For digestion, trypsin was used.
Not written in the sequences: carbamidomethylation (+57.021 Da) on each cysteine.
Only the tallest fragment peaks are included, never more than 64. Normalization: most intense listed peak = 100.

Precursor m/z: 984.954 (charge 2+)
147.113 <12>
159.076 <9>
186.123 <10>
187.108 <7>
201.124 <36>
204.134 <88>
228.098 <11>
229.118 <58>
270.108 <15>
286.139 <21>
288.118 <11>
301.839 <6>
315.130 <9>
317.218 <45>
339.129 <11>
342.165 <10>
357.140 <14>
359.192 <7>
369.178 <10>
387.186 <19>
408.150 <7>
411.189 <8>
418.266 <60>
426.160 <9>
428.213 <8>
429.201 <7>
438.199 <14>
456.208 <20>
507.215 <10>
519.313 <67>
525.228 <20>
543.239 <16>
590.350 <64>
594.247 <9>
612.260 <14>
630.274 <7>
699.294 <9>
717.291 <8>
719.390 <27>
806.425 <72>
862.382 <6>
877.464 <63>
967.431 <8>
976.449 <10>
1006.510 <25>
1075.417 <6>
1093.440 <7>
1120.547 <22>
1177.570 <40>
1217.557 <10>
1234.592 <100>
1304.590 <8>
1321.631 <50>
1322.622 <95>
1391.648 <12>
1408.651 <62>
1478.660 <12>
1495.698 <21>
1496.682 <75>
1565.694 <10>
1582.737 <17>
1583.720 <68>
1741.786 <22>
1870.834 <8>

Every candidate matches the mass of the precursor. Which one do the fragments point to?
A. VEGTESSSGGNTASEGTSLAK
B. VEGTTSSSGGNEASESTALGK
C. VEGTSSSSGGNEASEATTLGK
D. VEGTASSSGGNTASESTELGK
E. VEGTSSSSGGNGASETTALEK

Candidate C, VEGTSSSSGGNEASEATTLGK. The matched b and y ions number 7 for A, 7 for B, 19 for C, 7 for D and 12 for E.

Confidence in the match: 99%
Matched peaks:
147.11,y1 +K
204.13,y2 +G
317.22,y3 +L
418.27,y4 +T
519.31,y5 +T
590.35,y6 +A
719.39,y7 +E
806.43,y8 +S
877.46,y9 +A
1006.51,y10 +E
1120.55,y11 +N
1177.57,y12 +G
1234.59,y13 +G
1321.63,y14 +S
1408.65,y15 +S
1495.70,y16 +S
229.12,b2 +VE
286.14,b3 +G
387.19,b4 +T
186.12,y2-H2O
187.11,y2-NH3
1217.56,y13-NH3
1304.59,y14-NH3
1478.66,y16-NH3
1565.69,y17-NH3
862.38,y19-NH3++
369.18,b4-H2O
456.21,b5-H2O
543.24,b6-H2O
630.27,b7-H2O
1075.42,b12-NH3
201.12,a2
359.19,a4
976.45,parent-NH3++
159.08,int. GT
270.11,int. EGT-H2O
288.12,int. EGT
315.13,int. NEA